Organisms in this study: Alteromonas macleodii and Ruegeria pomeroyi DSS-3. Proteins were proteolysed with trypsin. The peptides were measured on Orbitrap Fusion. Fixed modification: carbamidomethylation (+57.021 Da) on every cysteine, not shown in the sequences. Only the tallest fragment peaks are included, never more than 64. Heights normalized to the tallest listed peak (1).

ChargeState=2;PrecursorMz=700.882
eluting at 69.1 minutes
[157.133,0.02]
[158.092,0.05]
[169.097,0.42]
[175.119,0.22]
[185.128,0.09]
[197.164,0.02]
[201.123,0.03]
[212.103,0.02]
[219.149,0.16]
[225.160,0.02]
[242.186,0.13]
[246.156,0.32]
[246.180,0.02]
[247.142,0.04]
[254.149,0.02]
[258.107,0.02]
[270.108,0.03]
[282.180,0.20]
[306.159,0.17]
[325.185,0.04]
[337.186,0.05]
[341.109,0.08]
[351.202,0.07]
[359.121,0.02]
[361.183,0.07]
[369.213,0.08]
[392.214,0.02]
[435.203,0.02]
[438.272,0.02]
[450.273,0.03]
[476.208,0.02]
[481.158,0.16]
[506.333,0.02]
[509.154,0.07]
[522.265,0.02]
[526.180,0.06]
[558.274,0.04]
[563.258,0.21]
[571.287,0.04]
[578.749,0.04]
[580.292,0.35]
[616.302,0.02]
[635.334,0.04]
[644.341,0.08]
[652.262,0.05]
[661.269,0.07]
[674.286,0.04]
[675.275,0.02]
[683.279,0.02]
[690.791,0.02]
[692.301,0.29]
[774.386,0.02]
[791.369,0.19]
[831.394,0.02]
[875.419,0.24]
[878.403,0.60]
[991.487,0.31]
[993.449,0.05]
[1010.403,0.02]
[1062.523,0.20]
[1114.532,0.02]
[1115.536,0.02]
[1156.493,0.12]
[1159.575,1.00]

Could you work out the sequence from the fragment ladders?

For precursor m/z 700.882 and charge 2+: neutral mass 1399.749 Da.

Starting from water plus a proton (19.018), the y series reads from the C-terminus:
y1 175.119: +156.101 = R
y2 306.159: +131.040 = M
y3 435.203: +129.044 = E
y(n) 563.258: +128.055 = a gap that fits Q, or A + G (order open)
y(n) 692.301: +129.043 = E
y(n) 791.369: +99.068 = V
y(n) 878.403: +87.034 = S
y(n) 991.487: +113.084 = L/I
y(n) 1062.523: +71.036 = A
y(n) 1159.575: +97.052 = P
Last y -> MH+ (whole peptide): 241.18 = a gap that fits K + L/I (order open)

Partial sequence: <gap 241.18>PALSVE<gap 128.055>EMR. Leu and Ile weigh the same, so both are written L.

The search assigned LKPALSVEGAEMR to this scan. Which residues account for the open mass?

- LK: calculated 241.179, observed 241.18
- GA: calculated 128.059, observed 128.055
The whole peptide comes to 1399.749 Da, against 1399.749 measured.

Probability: 99%
Annotated peaks:
157.133  internal-AL-CO
158.092  y1-NH3
169.097  internal-PA
175.119  y1
185.128  internal-AL
201.123  internal-LS
225.160  b2-NH3
242.186  b2
258.107  internal-EGA
282.180  internal-PAL
306.159  y2
369.213  internal-PALS
435.203  y3
506.333  b5-NH3
563.258  y5
571.287  y11-H2O^2
580.292  y11^2
635.334  y12-H2O^2
644.341  y12^2
674.286  y6-H2O
675.275  y6-NH3
692.301  y6
791.369  y7
878.403  y8
991.487  y9
1062.523  y10
1159.575  y11